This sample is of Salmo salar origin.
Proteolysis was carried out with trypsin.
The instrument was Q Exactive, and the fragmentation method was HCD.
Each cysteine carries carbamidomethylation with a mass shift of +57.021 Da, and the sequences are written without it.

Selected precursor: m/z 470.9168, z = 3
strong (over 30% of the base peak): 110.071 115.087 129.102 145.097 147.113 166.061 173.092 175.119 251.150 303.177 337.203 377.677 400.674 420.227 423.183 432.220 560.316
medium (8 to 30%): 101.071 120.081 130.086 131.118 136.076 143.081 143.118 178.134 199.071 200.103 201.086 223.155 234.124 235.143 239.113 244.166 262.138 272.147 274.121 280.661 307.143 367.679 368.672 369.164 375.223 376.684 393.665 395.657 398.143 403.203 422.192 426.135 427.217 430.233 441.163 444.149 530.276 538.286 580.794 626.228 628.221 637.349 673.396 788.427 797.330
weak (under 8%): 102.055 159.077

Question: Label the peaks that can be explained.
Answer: y1 175.119; y2 303.177; y3 432.220; y4 560.316; y4++ 280.661; y5 673.396; y5++ 337.203; y6 788.427; y7++ 430.233; y9++ 530.276; y10++ 580.794; b2 251.150; y4-NH3++ 272.147; a2 223.155; Q immonium 101.071; E immonium 102.055; H immonium 110.071

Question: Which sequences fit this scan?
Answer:
#1 LHTAEADLKEQR - 99%

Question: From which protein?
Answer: Complement C1q-like protein 2 (LOC106609001, A0A1S3SEM2), residues 49 to 60.

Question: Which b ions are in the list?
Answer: b2.